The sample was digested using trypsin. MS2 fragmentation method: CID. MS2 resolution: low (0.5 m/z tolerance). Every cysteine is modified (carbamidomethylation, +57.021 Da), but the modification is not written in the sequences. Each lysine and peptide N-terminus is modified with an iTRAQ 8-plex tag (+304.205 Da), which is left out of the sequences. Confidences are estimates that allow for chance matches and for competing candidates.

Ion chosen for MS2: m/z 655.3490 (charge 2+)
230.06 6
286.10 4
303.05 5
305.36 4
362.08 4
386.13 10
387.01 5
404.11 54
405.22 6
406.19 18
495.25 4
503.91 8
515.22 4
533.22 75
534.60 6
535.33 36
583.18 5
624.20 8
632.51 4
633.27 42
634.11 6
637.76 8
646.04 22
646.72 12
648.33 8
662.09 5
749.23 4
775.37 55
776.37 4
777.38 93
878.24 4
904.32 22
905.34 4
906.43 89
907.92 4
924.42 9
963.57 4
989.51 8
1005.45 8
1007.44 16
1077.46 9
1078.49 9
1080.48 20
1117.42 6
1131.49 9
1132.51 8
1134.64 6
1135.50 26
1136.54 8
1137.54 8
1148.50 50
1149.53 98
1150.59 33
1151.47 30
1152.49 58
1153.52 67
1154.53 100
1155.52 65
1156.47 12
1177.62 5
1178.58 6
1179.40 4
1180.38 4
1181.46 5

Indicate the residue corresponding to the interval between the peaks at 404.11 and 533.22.
Subtraction gives 129.11, which matches the residue mass of glutamate (E) (129.04).

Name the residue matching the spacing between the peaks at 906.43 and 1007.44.
With a residue mass of 101.05, threonine (T) matches the gap of 101.01.

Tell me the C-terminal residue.
It is arginine (R).

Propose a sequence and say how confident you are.
TELEETQR 0.99

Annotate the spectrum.
y2-17 (286.10), y2 (303.05), y3-18 (386.13), y3 (404.11), y3 13C (405.22), b1 (406.19), y4-18 (515.22), y4 (533.22), b2 (535.33), precursor-18^2 (646.04), b3 (648.33), y6 (775.37), y6 13C (776.37), b4 (777.38), y7 (904.32), y7 13C (905.34), b5 (906.43), b6-18 (989.51), b6 (1007.44), b7-18 (1117.42), b7 (1135.50), b7 13C (1136.54)

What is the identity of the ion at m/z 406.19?
m/z: 406.19 | Ion: b1 | Description: the first residue (T), charge 1+